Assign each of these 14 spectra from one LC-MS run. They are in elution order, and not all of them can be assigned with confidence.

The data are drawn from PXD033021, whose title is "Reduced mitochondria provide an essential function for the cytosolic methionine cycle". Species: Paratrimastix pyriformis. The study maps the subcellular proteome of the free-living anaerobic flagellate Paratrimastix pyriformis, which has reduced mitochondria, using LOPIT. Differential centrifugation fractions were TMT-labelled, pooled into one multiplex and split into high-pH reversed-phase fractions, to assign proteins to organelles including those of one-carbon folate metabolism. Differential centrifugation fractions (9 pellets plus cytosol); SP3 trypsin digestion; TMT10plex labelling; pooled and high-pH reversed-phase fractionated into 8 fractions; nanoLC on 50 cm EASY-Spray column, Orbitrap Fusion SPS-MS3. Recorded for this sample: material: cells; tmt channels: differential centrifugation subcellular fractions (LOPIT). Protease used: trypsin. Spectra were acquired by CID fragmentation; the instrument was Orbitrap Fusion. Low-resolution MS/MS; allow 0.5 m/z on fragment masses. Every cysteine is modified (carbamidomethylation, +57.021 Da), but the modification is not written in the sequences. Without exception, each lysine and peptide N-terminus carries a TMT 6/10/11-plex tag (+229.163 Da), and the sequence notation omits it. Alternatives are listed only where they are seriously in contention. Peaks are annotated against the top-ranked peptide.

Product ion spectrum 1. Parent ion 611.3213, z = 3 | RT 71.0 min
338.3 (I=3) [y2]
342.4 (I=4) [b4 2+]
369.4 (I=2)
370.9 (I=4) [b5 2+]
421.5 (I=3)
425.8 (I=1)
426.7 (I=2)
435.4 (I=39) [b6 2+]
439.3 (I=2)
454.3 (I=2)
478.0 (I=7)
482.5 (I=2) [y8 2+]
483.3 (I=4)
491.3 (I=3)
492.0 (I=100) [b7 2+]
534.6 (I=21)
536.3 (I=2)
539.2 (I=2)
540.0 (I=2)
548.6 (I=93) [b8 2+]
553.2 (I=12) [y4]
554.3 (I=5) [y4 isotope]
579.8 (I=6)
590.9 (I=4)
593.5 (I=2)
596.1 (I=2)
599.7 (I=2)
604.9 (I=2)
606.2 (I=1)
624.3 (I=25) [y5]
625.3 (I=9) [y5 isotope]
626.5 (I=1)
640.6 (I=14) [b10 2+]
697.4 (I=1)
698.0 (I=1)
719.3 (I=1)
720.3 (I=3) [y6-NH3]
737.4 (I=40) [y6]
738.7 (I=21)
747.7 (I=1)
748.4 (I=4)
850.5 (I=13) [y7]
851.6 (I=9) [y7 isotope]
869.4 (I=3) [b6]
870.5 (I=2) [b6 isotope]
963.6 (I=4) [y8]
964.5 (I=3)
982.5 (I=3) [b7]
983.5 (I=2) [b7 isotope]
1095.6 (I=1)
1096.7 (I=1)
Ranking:
* SHNDGELIIANTYR, firm, 99%
Elemental formula: C76[13C]4H127N22[15N]O26

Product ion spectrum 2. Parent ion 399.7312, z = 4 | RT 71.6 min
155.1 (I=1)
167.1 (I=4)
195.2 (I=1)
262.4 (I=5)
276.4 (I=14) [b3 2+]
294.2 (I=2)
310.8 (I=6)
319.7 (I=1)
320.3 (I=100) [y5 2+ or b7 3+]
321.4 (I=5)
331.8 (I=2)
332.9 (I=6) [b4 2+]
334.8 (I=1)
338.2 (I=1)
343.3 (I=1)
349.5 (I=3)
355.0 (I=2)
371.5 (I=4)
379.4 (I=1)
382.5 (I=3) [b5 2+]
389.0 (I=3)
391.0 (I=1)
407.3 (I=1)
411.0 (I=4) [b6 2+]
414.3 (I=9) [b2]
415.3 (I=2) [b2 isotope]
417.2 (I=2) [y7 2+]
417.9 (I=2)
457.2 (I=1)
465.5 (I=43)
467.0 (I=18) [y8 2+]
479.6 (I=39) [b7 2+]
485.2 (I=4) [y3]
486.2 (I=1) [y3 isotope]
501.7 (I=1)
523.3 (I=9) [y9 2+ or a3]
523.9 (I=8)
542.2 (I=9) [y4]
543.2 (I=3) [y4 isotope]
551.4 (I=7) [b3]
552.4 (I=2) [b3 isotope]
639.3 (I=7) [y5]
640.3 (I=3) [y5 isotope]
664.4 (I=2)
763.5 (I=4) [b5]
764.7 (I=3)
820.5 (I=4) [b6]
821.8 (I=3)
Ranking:
* IAHLVGHPGFYR, firm, 99%
Elemental formula: C73[13C]4H115N20[15N]O16

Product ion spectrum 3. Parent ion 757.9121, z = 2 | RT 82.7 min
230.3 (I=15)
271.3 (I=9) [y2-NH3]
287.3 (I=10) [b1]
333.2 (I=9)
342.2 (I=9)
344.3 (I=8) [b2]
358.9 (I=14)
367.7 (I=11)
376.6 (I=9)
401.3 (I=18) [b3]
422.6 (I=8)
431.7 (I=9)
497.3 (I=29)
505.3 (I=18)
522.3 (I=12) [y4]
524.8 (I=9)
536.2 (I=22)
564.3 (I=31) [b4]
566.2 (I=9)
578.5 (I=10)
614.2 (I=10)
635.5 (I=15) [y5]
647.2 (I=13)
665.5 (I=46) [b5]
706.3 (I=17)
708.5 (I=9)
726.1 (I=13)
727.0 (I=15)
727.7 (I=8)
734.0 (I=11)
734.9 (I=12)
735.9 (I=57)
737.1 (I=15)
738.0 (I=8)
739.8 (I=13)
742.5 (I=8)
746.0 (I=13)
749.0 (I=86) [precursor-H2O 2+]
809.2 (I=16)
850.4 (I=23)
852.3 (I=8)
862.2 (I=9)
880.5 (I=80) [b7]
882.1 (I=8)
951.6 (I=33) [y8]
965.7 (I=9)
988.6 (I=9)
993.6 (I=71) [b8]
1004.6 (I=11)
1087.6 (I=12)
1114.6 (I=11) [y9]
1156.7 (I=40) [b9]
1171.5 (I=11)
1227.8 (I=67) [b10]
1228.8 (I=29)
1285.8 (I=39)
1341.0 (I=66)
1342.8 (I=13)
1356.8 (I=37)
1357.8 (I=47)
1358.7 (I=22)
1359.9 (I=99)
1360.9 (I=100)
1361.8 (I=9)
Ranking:
* GGGYTSQIYAIR, firm, 99%
Elemental formula: C65[13C]4H108N17[15N]O20

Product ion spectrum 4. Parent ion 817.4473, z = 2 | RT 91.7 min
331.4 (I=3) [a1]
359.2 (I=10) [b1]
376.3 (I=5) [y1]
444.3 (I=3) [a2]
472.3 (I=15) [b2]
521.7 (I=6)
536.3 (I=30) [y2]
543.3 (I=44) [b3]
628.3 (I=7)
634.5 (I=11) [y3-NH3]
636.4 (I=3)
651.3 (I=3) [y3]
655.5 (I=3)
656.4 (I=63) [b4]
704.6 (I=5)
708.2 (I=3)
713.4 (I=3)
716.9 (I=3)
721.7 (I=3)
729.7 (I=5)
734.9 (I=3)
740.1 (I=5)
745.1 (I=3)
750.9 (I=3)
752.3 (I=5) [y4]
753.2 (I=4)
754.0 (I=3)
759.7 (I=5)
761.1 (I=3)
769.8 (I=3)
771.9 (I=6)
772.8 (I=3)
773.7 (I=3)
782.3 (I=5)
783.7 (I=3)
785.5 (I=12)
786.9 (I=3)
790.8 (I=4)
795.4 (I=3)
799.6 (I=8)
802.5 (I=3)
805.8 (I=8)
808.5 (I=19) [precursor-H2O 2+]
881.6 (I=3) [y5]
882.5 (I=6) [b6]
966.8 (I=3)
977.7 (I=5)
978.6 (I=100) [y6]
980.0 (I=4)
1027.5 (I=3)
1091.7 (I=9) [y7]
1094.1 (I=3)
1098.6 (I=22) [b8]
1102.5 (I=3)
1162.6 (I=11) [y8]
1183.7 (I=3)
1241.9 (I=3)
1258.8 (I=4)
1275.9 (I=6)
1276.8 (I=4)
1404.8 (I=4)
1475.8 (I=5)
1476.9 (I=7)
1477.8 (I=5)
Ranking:
* EIAIPETDCK, firm, 99%
Elemental formula: C65[13C]8H122N14[15N]2O23S

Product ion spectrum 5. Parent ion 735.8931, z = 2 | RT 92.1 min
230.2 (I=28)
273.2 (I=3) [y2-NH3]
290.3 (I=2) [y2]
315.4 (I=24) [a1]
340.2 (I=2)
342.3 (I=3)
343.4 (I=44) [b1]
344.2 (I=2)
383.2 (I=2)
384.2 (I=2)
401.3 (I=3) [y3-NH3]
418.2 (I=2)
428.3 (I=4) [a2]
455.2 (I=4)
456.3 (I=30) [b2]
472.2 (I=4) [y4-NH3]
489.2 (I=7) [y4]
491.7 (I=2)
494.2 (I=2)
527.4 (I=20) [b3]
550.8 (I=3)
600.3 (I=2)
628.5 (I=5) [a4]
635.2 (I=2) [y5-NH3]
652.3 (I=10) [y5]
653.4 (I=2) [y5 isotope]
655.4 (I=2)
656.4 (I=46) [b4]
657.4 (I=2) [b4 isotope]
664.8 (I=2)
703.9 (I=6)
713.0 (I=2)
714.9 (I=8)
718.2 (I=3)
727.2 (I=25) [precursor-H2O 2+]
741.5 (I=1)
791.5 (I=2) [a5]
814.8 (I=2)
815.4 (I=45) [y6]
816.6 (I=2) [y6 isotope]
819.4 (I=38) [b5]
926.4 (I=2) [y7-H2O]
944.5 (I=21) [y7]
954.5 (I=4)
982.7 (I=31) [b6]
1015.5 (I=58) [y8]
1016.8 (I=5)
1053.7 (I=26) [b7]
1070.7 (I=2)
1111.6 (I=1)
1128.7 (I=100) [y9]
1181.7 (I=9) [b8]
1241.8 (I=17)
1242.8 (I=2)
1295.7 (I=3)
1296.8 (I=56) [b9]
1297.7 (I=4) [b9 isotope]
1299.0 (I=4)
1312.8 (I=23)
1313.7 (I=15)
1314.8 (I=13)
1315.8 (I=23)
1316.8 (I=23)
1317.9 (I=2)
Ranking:
* IIAEYYAQDR, firm, 99%
Elemental formula: C64[13C]4H104N15[15N]O20

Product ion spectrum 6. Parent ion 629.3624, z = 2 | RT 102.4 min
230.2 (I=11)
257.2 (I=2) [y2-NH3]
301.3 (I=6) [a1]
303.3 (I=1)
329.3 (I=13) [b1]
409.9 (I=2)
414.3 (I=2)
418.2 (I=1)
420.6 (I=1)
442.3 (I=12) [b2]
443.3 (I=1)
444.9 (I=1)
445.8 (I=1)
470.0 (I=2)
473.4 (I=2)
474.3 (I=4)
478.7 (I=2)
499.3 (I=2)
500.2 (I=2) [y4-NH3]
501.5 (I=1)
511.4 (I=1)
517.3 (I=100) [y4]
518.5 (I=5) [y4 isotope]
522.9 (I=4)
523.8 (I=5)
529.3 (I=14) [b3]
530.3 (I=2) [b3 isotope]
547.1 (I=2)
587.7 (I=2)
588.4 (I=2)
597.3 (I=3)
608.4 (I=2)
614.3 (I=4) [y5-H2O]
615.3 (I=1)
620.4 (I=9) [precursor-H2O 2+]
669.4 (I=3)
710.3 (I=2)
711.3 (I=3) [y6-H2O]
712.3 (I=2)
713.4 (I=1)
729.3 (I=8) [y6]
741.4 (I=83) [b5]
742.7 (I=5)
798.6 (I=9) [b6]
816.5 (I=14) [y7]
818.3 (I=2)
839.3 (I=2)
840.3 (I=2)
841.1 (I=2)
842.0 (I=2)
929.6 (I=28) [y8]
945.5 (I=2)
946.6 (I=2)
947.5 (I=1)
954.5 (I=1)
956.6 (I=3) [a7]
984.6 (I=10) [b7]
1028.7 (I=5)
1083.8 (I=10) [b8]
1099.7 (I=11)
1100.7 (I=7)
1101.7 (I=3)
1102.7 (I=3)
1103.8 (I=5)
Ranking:
* VLSPDGWVR, firm, 99%
Elemental formula: C55[13C]4H93N14[15N]O15

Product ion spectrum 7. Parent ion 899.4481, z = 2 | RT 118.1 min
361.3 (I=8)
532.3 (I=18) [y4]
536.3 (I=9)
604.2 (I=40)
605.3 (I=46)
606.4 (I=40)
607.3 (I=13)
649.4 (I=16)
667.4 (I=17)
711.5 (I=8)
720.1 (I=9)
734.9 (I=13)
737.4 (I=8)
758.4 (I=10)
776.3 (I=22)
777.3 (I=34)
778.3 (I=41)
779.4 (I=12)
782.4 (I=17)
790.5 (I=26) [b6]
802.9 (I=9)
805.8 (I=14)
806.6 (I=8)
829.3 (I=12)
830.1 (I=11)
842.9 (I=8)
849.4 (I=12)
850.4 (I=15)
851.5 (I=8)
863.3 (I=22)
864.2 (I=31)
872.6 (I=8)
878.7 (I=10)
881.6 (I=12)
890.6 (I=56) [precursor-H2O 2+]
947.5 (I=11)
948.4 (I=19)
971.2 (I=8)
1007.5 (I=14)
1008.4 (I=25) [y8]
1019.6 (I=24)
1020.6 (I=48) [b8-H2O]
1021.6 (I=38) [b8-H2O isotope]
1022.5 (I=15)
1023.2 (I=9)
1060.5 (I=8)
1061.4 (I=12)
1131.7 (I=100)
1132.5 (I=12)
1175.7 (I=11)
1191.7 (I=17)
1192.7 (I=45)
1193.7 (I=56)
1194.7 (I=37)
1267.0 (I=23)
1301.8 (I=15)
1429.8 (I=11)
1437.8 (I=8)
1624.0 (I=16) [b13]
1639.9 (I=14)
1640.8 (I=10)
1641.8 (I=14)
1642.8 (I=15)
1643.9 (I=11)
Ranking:
* GIGMSDFTIDEVER, tentative, 50%
* EQYEAM(+15.99)AERNRR, speculative, 5%

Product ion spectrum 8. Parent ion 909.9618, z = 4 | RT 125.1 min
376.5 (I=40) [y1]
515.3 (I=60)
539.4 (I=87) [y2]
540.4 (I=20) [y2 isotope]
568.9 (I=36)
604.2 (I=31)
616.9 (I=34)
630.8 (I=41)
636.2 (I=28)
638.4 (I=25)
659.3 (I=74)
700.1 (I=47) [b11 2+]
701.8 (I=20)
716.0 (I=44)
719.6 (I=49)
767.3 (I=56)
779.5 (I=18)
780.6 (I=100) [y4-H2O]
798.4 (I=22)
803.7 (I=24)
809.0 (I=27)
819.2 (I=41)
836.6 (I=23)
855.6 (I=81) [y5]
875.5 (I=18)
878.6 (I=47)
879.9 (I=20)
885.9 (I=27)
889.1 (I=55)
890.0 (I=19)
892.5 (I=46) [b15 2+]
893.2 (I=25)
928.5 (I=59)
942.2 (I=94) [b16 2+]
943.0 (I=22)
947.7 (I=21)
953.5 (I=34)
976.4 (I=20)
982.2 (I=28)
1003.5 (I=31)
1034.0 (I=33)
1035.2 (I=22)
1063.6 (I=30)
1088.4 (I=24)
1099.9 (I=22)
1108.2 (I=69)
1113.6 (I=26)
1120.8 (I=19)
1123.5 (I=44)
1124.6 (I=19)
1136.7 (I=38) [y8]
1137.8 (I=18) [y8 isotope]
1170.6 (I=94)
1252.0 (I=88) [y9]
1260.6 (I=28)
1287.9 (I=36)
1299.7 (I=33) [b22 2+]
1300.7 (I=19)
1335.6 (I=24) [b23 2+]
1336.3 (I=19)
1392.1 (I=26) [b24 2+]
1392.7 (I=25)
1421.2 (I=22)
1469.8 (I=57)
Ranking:
* EQGHAIDTFGIGTNLVTCQNDPALGCVYK, good, 90%
Elemental formula: C152[13C]8H252N40[15N]2O50S2

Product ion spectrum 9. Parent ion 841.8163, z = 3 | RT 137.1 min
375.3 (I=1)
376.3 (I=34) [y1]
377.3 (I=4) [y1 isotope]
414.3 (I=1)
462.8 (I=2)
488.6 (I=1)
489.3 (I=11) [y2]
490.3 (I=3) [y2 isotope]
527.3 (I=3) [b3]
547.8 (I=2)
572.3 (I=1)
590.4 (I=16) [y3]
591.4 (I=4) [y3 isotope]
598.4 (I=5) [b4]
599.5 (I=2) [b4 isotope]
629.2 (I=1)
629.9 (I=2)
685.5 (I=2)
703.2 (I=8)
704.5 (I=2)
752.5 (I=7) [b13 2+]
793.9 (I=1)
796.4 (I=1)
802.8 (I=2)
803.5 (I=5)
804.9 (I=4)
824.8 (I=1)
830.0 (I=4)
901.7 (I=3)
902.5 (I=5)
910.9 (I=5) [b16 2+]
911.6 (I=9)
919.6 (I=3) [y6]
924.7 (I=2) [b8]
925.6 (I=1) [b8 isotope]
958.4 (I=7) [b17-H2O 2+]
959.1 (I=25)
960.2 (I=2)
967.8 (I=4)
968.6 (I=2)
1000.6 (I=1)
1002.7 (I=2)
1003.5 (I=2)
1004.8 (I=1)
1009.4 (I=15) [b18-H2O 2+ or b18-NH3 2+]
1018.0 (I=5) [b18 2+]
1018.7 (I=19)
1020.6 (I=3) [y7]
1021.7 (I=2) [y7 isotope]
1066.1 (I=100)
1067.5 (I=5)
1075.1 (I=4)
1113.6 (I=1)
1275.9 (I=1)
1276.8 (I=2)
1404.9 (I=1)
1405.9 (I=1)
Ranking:
* LALAPTGASTYEVTDTLTIK, firm, 99%
Elemental formula: C108[13C]8H193N23[15N]2O36

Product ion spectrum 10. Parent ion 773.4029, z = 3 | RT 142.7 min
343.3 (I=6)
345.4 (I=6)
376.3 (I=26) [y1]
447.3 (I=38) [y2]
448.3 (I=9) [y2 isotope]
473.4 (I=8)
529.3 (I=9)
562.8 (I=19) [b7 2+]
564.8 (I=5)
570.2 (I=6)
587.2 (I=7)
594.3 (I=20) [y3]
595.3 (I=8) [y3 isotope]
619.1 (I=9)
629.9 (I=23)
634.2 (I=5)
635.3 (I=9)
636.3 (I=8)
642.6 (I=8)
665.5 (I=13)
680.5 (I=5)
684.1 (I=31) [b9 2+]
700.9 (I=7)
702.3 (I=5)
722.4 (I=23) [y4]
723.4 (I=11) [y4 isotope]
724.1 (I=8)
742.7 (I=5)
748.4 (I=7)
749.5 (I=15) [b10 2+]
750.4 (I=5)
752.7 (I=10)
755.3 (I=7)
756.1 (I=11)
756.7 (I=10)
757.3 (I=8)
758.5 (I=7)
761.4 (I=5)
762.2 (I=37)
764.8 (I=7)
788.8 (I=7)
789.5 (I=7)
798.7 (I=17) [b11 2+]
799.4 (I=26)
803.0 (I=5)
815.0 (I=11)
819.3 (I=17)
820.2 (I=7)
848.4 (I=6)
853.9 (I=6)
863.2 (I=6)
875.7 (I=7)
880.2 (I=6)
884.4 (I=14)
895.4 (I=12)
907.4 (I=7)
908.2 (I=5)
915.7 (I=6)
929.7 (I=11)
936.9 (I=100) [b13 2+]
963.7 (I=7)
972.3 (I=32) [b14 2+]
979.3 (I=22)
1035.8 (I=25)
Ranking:
* ETCYQNVLEMVQFAK, good, 90%
Elemental formula: C97[13C]8H166N22[15N]2O30S2

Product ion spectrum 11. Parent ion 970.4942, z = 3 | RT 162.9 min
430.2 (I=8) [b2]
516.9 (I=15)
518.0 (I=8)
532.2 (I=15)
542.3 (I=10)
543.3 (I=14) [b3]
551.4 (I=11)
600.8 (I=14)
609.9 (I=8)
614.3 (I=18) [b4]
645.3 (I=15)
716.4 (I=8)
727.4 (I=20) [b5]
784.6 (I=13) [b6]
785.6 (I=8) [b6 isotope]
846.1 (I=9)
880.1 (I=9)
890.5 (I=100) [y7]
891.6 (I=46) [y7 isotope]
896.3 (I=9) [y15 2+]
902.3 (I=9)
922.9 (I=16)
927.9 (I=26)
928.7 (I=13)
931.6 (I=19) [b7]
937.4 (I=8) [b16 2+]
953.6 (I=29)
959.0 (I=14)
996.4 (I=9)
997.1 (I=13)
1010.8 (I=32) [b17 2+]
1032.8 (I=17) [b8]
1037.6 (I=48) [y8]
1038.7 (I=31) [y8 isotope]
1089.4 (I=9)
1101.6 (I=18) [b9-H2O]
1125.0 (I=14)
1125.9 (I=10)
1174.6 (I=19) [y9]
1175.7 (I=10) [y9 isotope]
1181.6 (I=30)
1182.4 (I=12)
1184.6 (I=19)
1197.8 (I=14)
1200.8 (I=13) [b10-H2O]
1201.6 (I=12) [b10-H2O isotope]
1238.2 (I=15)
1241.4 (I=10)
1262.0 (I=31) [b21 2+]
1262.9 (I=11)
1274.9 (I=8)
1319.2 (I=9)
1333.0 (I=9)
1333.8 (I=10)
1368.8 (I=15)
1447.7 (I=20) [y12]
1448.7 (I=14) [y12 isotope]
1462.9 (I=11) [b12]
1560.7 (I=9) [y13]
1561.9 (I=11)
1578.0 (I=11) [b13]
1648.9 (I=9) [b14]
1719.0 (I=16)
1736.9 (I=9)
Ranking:
* EAIALGFTSVMIDASHFPFEENVR, firm, 99%
Elemental formula: C129[13C]4H202N31[15N]O39S

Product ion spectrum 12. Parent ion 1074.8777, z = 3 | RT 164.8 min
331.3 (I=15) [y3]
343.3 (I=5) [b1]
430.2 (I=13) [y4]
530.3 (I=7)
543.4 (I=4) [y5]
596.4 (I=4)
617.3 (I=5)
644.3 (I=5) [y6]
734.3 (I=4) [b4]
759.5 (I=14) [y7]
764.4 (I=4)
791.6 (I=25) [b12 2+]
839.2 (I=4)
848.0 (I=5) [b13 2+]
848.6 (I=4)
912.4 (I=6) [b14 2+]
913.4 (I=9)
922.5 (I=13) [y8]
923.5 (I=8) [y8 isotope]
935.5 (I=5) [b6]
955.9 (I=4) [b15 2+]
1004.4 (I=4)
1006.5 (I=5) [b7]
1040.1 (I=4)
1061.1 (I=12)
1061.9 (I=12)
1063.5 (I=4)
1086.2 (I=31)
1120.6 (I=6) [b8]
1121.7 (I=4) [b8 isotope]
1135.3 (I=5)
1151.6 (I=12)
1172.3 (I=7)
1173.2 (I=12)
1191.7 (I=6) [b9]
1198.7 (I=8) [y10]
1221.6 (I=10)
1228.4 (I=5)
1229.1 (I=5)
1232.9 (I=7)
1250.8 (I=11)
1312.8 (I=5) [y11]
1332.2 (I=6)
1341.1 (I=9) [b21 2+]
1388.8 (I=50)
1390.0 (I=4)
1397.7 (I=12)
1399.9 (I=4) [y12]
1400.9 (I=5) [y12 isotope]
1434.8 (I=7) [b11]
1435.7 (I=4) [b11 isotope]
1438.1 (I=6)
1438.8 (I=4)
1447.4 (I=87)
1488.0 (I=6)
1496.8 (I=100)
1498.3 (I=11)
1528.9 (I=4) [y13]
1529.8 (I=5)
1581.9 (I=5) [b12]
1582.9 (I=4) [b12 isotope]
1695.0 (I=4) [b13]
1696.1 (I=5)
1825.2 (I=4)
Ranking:
* IYIDSNANADQFLESNLYYDTLVVGR, firm, 99%
Elemental formula: C142[13C]4H221N34[15N]O47

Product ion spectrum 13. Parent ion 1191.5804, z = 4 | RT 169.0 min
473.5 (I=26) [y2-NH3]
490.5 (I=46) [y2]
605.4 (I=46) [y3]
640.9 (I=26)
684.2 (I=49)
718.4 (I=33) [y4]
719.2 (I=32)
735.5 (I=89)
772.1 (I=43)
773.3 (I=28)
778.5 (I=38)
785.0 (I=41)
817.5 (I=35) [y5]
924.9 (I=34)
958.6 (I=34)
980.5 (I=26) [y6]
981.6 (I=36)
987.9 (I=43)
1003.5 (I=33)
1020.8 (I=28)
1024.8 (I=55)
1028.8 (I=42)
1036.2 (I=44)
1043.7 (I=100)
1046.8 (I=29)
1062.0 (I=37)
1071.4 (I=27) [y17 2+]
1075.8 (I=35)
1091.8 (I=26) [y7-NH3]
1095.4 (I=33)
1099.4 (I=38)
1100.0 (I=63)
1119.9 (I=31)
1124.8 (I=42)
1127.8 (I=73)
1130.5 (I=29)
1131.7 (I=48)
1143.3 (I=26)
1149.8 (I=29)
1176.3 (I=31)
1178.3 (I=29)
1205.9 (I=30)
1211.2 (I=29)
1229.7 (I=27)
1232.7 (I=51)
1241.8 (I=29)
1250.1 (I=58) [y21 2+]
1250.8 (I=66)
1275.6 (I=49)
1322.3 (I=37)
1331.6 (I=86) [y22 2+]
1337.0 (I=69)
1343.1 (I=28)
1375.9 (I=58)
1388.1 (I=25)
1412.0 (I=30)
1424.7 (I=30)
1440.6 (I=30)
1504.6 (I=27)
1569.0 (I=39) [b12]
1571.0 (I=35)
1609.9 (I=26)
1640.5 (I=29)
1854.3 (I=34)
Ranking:
* NQLVSLSEQQLVDCATSYGNEGCNGGLMTEGIQYVIDNK, good, 90%
Elemental formula: C195[13C]8H326N52[15N]2O71S3

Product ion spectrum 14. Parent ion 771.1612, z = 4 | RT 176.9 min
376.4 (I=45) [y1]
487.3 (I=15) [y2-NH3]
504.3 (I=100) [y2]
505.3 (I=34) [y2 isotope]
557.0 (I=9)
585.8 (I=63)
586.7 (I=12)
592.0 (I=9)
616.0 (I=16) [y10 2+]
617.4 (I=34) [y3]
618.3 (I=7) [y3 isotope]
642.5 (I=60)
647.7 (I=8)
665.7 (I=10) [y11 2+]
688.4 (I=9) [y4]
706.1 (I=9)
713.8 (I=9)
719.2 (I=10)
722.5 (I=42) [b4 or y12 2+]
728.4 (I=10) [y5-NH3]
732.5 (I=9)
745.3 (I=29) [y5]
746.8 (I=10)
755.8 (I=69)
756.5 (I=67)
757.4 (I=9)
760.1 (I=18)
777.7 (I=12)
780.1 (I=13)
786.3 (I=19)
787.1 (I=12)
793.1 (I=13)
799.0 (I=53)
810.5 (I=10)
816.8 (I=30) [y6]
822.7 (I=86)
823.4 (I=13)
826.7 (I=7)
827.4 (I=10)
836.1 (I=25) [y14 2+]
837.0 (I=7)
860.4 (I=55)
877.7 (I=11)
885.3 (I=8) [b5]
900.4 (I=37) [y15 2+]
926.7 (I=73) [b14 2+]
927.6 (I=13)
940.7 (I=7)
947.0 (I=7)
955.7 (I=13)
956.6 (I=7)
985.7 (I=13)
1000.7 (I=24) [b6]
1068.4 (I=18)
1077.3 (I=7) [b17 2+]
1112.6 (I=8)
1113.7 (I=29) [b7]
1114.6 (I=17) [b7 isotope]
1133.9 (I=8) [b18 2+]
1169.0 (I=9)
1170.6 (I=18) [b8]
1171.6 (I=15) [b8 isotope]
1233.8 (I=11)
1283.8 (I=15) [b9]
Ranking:
* TEDFYDIGLQVQNVGEDLAGALQK, firm, 99%
Elemental formula: C131[13C]8H219N31[15N]2O45